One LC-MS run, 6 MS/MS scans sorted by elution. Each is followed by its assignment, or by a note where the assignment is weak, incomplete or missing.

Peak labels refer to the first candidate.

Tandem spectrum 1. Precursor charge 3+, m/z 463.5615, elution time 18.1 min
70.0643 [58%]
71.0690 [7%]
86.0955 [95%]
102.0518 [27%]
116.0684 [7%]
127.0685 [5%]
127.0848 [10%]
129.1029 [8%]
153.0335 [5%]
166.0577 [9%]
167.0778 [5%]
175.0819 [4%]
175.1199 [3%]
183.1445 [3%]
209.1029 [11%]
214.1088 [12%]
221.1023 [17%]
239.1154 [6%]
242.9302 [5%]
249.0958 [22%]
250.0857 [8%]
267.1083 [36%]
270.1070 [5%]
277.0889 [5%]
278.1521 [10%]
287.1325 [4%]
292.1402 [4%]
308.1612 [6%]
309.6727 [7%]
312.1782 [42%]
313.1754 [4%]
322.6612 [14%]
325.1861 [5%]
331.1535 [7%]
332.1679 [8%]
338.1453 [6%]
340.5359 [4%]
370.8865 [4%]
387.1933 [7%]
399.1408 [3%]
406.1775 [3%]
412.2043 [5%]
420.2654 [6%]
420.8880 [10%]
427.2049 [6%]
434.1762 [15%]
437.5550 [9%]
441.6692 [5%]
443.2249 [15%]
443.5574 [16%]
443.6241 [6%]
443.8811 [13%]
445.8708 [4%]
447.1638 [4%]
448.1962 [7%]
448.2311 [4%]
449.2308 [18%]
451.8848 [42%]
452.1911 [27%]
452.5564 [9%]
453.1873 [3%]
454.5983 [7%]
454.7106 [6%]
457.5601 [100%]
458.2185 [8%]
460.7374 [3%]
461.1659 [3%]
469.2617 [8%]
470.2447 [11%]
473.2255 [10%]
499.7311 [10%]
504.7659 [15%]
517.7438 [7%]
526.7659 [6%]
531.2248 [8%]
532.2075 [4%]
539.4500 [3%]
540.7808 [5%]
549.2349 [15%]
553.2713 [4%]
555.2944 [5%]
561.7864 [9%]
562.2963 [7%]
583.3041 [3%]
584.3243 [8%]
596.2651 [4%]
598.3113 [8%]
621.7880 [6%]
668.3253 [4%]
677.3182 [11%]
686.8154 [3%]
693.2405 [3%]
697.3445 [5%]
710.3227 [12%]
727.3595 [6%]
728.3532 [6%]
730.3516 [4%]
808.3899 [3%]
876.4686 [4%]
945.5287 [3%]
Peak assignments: precursor-H2O³⁺ at 457.5601, Imm-L/I at 86.0955, Imm-P at 70.0643, y2 at 312.1782, b2 at 267.1083, b4 at 452.1911, b2-H2O at 249.0958, b4-H2O at 434.1762, b5 at 549.2349, b6-H2O²⁺ at 322.6612, y5-NH3 at 710.3227, y3²⁺ at 214.1088, internal-HA at 209.1029, b8-NH3²⁺ at 473.2255, y9²⁺ at 561.7864, b5-H2O at 531.2248, y4 at 598.3113, Imm-P iso1 at 71.0690, a2 at 239.1154, y3 at 427.2049, b3 at 338.1453, y5 at 727.3595, internal-NPL at 325.1861, y6-NH3²⁺ at 412.2043, b5-NH3 at 532.2075, y9-NH3²⁺ at 553.2713, y1 at 175.1199, y7-NH3²⁺ at 460.7374
Best hit: EHANPLEK[+43.0058]DHR
Match confidence: 0.85
Calculated monoisotopic mass: 1387.6593 Da
Matched intensity: 51%
Backbone bonds with an ion: 9 of 10
Order not shown by the fragments: E1-H2

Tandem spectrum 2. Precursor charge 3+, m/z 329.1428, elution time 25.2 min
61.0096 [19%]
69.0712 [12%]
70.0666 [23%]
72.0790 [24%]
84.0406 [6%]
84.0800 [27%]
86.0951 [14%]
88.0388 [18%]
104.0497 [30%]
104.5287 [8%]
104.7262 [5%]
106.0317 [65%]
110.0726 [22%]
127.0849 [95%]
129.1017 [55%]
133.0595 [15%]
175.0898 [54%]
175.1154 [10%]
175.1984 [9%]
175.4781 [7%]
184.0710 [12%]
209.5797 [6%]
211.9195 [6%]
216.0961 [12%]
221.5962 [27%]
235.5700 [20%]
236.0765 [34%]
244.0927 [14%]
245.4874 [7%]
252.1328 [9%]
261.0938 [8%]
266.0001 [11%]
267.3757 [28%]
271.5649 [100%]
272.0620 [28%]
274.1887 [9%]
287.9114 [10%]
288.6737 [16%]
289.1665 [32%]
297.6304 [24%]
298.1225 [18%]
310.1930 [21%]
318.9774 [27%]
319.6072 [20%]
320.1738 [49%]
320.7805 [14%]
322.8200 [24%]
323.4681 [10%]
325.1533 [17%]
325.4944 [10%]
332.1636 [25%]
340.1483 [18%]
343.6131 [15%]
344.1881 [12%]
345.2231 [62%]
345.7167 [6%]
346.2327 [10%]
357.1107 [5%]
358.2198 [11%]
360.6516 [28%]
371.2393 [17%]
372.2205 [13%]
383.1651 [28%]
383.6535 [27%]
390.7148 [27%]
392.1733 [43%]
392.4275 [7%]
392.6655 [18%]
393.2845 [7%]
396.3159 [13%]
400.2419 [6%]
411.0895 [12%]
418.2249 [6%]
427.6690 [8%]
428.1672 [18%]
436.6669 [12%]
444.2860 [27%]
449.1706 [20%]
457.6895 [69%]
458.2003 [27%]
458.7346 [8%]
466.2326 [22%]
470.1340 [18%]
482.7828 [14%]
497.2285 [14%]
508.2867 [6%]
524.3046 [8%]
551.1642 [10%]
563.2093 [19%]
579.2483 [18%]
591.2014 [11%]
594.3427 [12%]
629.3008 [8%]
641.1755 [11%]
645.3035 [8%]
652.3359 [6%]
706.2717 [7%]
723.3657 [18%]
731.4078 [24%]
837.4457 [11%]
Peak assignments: y8²⁺ at 457.6895, y3 at 345.2231, a2 at 175.0898, y7²⁺ at 392.1733, y7-H2O²⁺ at 383.1651, y4 at 444.2860, y7-NH3²⁺ at 383.6535, Imm-V at 72.0790, y8-NH3²⁺ at 449.1706, Imm-D at 88.0388, precursor-NH3³⁺ at 323.4681, y2 at 274.1887
Best hit: AMEGDVAVR and a calcium ion in place of two protons (+37.947 Da), position not fixed by the fragments
Match confidence: 0.90

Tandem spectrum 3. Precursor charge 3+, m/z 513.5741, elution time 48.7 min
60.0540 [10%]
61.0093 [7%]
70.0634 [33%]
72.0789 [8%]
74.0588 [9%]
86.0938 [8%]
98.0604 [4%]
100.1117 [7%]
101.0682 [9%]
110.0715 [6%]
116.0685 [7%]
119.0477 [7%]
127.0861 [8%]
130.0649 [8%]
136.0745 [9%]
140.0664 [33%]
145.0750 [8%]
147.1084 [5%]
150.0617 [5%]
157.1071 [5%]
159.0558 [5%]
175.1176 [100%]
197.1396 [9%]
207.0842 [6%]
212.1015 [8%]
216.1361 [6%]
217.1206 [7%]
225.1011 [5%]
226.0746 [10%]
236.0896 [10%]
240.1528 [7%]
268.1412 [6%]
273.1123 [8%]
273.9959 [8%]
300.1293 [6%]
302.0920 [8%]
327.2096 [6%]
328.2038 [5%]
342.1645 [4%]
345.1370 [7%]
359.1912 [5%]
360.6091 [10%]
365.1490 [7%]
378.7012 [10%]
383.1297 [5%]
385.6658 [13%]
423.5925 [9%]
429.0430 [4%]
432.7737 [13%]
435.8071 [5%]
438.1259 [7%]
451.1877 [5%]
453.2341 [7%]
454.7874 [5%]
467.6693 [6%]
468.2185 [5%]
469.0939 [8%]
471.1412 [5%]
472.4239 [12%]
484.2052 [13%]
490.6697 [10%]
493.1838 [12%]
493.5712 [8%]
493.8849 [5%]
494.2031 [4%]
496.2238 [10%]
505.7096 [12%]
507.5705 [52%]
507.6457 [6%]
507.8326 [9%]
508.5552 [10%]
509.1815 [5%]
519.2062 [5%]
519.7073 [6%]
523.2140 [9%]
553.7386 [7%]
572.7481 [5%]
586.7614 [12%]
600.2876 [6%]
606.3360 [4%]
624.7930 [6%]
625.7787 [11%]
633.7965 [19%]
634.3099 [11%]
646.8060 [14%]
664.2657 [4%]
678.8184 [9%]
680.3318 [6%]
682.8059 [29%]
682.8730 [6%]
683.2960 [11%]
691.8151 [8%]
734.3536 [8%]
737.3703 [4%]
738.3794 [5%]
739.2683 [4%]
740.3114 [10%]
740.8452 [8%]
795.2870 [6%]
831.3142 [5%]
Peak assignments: none
Best hit: no reliable match

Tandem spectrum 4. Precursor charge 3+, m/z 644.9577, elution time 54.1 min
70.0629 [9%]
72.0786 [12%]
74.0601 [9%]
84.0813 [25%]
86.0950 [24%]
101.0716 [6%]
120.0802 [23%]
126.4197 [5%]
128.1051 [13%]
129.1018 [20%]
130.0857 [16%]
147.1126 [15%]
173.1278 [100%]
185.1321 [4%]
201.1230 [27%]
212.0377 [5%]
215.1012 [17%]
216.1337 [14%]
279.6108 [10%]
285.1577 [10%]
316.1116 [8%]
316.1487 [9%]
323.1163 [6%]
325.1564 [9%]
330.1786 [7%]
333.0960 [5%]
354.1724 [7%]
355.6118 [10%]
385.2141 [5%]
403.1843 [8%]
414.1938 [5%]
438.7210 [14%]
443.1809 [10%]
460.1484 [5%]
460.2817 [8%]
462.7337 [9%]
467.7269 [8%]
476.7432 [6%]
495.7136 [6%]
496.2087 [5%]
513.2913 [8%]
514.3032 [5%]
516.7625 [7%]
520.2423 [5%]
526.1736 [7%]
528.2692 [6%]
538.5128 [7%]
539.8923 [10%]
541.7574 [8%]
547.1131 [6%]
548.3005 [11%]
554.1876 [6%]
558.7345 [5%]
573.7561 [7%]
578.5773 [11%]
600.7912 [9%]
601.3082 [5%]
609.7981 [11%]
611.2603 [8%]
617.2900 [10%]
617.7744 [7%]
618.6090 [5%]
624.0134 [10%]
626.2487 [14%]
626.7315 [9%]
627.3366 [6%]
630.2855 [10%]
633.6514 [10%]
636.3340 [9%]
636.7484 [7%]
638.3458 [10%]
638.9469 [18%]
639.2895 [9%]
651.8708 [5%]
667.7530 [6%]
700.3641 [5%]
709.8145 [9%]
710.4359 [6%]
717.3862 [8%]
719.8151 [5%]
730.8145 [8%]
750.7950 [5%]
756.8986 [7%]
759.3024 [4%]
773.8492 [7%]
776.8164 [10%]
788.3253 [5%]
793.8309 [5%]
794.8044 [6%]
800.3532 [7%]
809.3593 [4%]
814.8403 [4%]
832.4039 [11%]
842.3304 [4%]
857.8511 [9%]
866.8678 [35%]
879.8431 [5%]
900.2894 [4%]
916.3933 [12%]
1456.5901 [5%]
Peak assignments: a2 at 173.1278, y16²⁺ at 866.8678, b2 at 201.1230, Imm-K-NH3 at 84.0813, Imm-L/I at 86.0950, Imm-F at 120.0802, y1-H2O at 129.1018, precursor-H2O³⁺ at 638.9469, y1-NH3 at 130.0857, y1 at 147.1126, y2-H2O at 216.1337, y17²⁺ at 916.3933, Imm-V at 72.0786, precursor-NH3³⁺ at 639.2895, y16-H2O²⁺ at 857.8511, Imm-P at 70.0629, y1²⁺ at 74.0601, b3 at 316.1487, y9-NH3²⁺ at 467.7269, y15-H2O²⁺ at 800.3532, y14²⁺ at 773.8492, y15²⁺ at 809.3593
Best hit: TVDASENINPGDTVTFSK with a calcium ion in place of two protons (+37.947 Da); the site is not settled
Match confidence: 0.35

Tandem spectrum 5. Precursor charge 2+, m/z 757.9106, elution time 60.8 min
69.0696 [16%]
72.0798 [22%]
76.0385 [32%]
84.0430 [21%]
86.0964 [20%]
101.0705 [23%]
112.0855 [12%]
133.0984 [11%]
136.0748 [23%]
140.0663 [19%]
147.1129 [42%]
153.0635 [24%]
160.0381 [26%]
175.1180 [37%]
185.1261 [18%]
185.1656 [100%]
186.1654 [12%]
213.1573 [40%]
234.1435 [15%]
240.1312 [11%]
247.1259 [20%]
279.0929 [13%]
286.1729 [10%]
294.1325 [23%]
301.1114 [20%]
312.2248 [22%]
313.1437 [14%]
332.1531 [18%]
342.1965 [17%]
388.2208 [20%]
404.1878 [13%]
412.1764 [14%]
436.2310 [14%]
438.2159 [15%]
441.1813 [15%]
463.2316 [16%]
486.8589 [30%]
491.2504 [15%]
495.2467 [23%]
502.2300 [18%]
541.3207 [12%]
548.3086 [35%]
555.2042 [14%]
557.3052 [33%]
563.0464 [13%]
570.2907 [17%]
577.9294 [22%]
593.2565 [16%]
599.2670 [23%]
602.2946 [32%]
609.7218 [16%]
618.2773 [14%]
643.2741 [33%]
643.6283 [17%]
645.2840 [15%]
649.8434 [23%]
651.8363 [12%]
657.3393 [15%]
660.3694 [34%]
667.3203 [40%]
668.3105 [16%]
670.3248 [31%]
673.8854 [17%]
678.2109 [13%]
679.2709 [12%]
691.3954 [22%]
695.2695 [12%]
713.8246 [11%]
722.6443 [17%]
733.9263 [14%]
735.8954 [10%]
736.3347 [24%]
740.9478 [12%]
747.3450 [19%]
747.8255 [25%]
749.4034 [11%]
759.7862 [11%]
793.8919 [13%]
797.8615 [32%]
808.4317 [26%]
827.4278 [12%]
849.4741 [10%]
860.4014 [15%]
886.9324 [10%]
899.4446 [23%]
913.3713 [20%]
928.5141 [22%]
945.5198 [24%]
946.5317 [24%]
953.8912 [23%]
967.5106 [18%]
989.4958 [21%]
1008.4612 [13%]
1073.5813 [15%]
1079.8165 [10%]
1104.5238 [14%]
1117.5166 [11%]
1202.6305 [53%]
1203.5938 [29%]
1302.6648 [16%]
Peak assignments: a2 at 185.1656, y1 at 147.1129, b2 at 213.1573, b5 at 548.3086, y11²⁺ at 602.2946, y11 at 1203.5938, Imm-Y at 136.0748, b3 at 312.2248, Imm-V at 72.0798, y4-H2O at 388.2208, Imm-L/I at 86.0964, y9 at 967.5106, y12 at 1302.6648, y2 at 234.1435, y10 at 1104.5238, y12²⁺ at 651.8363, precursor-NH3²⁺ at 749.4034
Best hit: LVVVDPVYTTTASK, carrying a sodium ion in place of a proton (+21.982 Da) at an undetermined site
Match confidence: 0.40

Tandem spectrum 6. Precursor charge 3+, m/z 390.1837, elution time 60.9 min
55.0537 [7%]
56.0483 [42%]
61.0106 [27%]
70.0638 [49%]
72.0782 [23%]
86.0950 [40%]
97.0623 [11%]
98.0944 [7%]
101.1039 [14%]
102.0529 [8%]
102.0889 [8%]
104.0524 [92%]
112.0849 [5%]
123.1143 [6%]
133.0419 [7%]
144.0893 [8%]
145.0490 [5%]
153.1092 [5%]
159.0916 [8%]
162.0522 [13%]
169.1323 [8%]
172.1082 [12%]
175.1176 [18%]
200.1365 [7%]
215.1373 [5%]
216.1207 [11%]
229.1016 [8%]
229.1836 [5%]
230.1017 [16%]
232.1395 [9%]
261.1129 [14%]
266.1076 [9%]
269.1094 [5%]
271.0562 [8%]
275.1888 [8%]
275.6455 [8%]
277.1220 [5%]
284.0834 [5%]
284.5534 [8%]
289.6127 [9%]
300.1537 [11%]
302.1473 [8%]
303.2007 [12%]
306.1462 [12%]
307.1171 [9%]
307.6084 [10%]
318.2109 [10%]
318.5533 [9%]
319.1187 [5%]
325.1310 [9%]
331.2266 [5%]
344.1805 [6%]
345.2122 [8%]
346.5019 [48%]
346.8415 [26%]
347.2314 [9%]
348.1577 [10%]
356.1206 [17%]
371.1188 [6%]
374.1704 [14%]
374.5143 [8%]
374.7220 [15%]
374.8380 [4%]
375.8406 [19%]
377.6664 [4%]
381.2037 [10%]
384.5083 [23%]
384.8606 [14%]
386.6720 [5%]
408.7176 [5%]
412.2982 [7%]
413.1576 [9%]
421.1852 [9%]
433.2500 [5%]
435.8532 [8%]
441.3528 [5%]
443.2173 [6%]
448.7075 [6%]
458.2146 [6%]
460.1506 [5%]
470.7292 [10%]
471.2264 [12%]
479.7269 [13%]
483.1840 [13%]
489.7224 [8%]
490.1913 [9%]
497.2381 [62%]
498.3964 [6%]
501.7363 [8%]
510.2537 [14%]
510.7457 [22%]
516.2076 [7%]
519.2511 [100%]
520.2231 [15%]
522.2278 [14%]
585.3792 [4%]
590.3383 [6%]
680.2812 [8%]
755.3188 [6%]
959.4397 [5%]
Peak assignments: y9²⁺ at 519.2511, Imm-M at 104.0524, Imm-P at 70.0638, y9³⁺ at 346.5019, Imm-L/I at 86.0950, Imm-V at 72.0782, precursor-NH3³⁺ at 384.5083, y9-NH3²⁺ at 510.7457, y1 at 175.1176, y9-H2O²⁺ at 510.2537, y5²⁺ at 306.1462, y8²⁺ at 470.7292, y2 at 232.1395, y7²⁺ at 421.1852, b2 at 229.1016
Best hit: MPVTEDLLGR, carrying a calcium ion in place of two protons (+37.947 Da) at an undetermined site
Match confidence: 0.90

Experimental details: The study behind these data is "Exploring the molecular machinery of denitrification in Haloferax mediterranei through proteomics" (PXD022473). Species sampled: Haloferax mediterranei ATCC 33500. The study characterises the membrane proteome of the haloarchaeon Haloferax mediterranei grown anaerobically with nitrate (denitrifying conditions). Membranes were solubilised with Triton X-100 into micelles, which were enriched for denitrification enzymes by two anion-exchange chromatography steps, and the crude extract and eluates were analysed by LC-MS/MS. Sample details: strain: R-4 (ATCC 33500); material: membrane fraction (detergent micelles); genotype: wild type; treatment: anaerobic with 50 mM nitrate (denitrifying); time: 6 days anaerobic incubation; medium: 20% salt water with 0.5% yeast extract; extract: Triton X-100 solubilised membrane proteins; method: reversed-phase peptide LC, positive ESI QTOF, Auto MS/MS. The peptides come from proteins digested with trypsin. The data were collected using CID fragmentation.